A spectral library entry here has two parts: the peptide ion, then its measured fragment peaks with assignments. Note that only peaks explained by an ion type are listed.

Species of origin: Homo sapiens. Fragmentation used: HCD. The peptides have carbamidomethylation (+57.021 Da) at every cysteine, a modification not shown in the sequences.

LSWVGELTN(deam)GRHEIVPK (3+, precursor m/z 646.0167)
110.071 (0.13) [imm. H] 129.102 (0.28) [y1-H2O] 130.086 (0.14) [y1-NH3]
147.113 (0.21) [y1] 159.092 (1.00) [imm. W] 173.128 (0.17) [a2]
201.123 (0.16) [b2] 226.155 (0.17) [y2-H2O] 244.165 (0.92) [y2]
246.123 (0.08) [int. SW-CO] 274.118 (0.14) [int. SW] 343.234 (0.09) [y3]
369.192 (0.30) [b3-H2O] 387.202 (0.11) [b3] 468.272 (0.10) [y8^2]
632.852 (0.09) [y11^2] 697.375 (0.07) [y12^2] 725.886 (0.65) [y13^2]
775.420 (0.30) [y14^2] 775.920 (0.31) [y14^2 iso1] 868.463 (0.10) [y15^2]
911.976 (0.12) [y16^2]
Reliability: almost certain, 99%

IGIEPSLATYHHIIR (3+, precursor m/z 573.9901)
110.071 (0.26) [imm. H] 136.076 (0.38) [imm. Y] 143.118 (0.60) [a2]
167.081 (0.15) [int. PS-H2O] 171.113 (0.69) [b2] 173.128 (0.18) [int. SL-CO]
175.119 (0.54) [y1] 185.092 (0.27) [int. PS] 201.123 (0.16) [int. SL]
215.139 (0.29) [int. IE-CO] 243.134 (0.18) [int. IE] 284.196 (0.17) [b3]
288.203 (0.19) [y2] 298.176 (0.18) [int. PSL] 300.155 (0.17) [int. GIE]
401.286 (0.21) [y3] 470.260 (0.16) [y7^2] 505.780 (0.24) [y8^2]
538.345 (0.44) [y4] 562.324 (0.17) [y9^2] 605.836 (0.24) [y10^2]
654.365 (1.00) [y11^2] 675.406 (0.42) [y5] 709.880 (0.33) [y12-H2O^2]
838.465 (0.33) [y6] 939.516 (0.54) [y7] 1010.552 (0.48) [y8]
1210.665 (0.17) [y10] 1307.714 (0.15) [y11]
Reliability: almost certain, 99%